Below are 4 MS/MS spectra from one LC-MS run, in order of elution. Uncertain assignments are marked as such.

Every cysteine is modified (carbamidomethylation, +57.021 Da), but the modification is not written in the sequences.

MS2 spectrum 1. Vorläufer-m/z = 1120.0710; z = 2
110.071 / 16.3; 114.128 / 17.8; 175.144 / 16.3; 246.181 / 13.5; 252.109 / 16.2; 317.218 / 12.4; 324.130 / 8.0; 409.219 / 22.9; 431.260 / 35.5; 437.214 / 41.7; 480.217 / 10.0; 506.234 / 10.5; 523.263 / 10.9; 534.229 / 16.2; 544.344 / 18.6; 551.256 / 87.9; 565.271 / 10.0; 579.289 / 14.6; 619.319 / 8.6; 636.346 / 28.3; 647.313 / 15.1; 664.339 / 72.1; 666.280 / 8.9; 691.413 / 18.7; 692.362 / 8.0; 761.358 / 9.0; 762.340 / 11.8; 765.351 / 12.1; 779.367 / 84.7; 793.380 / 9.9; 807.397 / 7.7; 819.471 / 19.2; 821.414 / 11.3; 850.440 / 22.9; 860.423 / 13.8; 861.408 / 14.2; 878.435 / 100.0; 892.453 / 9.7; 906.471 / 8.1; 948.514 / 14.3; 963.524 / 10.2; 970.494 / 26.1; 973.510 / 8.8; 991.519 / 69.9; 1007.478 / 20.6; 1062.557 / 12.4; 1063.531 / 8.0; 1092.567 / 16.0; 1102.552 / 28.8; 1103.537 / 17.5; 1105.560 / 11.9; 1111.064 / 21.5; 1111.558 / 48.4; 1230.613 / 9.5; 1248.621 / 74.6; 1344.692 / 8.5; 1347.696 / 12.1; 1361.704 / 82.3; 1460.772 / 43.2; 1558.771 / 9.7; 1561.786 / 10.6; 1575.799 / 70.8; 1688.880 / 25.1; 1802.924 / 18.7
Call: unidentified

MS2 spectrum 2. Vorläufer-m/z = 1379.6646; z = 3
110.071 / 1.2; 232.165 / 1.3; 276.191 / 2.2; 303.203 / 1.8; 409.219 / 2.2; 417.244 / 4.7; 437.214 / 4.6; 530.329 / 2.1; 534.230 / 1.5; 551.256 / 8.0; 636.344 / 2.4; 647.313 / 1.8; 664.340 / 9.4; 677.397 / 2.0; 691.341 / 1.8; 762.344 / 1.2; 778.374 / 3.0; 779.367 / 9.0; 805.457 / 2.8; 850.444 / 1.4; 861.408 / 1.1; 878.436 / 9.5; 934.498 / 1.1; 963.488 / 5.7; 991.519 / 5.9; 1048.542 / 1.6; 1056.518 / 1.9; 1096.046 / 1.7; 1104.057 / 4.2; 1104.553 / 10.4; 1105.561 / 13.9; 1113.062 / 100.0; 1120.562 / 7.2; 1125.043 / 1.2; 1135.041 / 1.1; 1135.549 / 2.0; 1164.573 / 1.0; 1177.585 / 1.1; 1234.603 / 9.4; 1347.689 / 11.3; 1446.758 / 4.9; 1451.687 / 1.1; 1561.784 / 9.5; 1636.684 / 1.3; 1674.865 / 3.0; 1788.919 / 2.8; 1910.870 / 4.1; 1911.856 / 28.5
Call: LGEHNIDVLEGNEQFINAAKIITHPNFNGNTLDNDIM[Oxidation], probability 60%
Annotated peaks:
- 878.436: b8
- 664.340: b6
- 779.367: b7
- 551.256: b5
- 1120.562: b10
- 991.519: b9
- 437.214: b4
- 636.344: a6
- 409.219: a4
- 647.313: b6-NH3
- 534.230: b5-NH3
- 850.444: a8
- 762.344: b7-NH3
- 110.071: H immonium
- 861.408: b8-NH3
- 1177.585: b11

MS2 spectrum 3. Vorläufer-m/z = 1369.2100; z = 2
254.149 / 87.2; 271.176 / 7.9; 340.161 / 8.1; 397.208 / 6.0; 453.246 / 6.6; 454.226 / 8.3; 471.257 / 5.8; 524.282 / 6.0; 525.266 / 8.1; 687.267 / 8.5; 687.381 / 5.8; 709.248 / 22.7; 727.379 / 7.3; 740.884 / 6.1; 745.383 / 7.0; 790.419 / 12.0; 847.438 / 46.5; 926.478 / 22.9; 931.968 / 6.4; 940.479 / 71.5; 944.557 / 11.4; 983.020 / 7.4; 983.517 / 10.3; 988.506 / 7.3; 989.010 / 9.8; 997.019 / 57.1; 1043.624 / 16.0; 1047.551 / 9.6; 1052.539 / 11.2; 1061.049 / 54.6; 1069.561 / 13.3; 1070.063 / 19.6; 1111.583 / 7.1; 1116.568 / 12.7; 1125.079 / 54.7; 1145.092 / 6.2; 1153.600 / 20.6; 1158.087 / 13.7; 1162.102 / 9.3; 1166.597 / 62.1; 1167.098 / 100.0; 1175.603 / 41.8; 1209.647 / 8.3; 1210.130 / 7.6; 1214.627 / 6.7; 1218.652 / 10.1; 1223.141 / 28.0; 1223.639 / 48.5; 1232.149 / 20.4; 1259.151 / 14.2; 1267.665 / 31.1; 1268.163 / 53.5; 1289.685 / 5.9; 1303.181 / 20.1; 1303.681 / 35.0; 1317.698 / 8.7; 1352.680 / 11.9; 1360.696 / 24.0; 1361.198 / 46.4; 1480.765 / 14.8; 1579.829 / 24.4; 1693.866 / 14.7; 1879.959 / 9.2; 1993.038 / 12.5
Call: NK[Dimethyl]PGVYTK[Dimethyl]VCNYVNWIQQTIAAN, probability 85%
Theoretical neutral mass: 2736.4058 Da
Annotated peaks:
- 1167.098: b19-NH3 2+
- 254.149: b2-NH3
- 940.479: b15 2+
- 1166.597: b19-H2O 2+
- 997.019: b16 2+
- 1125.079: b18 2+
- 1061.049: b17 2+
- 1268.163: b21 2+ isotope
- 1223.639: b20-NH3 2+
- 847.438: b14 2+
- 1361.198: parent-NH3 2+ isotope
- 1175.603: b19 2+
- 1303.681: y22-NH3 2+
- 1267.665: b21 2+
- 1223.141: b20-H2O 2+
- 1579.829: b13
- 1360.696: parent-NH3 2+
- 1232.149: b20 2+
- 1303.181: b22 2+
- 1043.624: b9
- 1480.765: b12
- 1693.866: b14
- 1259.151: b21-NH3 2+
- 1116.568: b18-NH3 2+
- 1993.038: b16
- 790.419: b13 2+
- 944.557: b8
- 1052.539: b17-NH3 2+
- 989.010: b16-NH3 2+ isotope
- 1879.959: b15
- 1317.698: b11
- 271.176: b2
- 988.506: b16-NH3 2+
- 727.379: y7-H2O
- 745.383: y7
- 931.968: b15-NH3 2+
- 740.884: b12 2+
- 687.381: b6
- 471.257: y5-H2O

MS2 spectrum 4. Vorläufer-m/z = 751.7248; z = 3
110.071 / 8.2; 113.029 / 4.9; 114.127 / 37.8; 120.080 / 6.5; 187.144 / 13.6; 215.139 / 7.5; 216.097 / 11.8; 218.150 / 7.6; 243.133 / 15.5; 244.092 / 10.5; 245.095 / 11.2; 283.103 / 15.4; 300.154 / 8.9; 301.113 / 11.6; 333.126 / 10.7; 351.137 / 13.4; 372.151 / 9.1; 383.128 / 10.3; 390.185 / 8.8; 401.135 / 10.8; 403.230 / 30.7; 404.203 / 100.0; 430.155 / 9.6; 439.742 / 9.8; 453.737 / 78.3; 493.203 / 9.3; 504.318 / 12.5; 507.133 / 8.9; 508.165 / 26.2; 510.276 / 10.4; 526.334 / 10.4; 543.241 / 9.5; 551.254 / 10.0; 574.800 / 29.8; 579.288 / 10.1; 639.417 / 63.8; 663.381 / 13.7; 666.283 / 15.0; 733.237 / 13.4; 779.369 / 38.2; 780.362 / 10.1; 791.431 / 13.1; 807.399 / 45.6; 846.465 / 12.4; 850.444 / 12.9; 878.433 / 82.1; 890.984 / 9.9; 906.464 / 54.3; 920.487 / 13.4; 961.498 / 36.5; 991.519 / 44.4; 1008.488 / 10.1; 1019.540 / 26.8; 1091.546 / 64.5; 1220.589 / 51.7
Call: LGEHNIE[Methyl]VLE[Methyl]GNEQFINAAK, probability 80%; or LGE[Methyl]HNIEVLE[Methyl]GNEQFINAAK, probability 5%
The fragments leave the site open.
Annotated peaks for the leading candidate:
- 404.203: b7 2+
- 453.737: b8 2+
- 1091.546: y10
- 906.464: b8
- 807.399: b7
- 403.230: y4
- 1019.540: b9
- 283.103: internal GNE-H2O
- 663.381: y6
- 920.487: y8
- 791.431: y7
- 301.113: internal GNE
- 510.276: b9 2+
- 551.254: b5
- 372.151: internal NEQ
- 300.154: b3
- 110.071: H immonium
- 218.150: y2
- 120.080: F immonium

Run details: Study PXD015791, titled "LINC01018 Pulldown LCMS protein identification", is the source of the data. Derived from Homo sapiens. The study asks which proteins bind the human liver-enriched lncRNA LINC01018, which regulates fatty acid oxidation genes in humanized mouse livers. Biotin-labelled LINC01018 was used to pull down proteins from humanized mouse liver lysate, compared with a no-RNA bead control; one run per condition. Biotinylated in vitro transcribed RNA on monomeric avidin beads incubated with humanized liver lysate, biotin elution, reduction, alkylation, trypsin digestion, ZipTip desalting; nanoLC C18 50 cm, DDA HCD on Orbitrap Fusion Lumos. Sample conditions: strain: humanized TK-NOG mouse; material: liver tissue lysate; treatment: no RNA control pull-down; extract: biotin-RNA pull-down eluate. Proteins were proteolysed with trypsin. Instrument and fragmentation method: Orbitrap Fusion Lumos, HCD.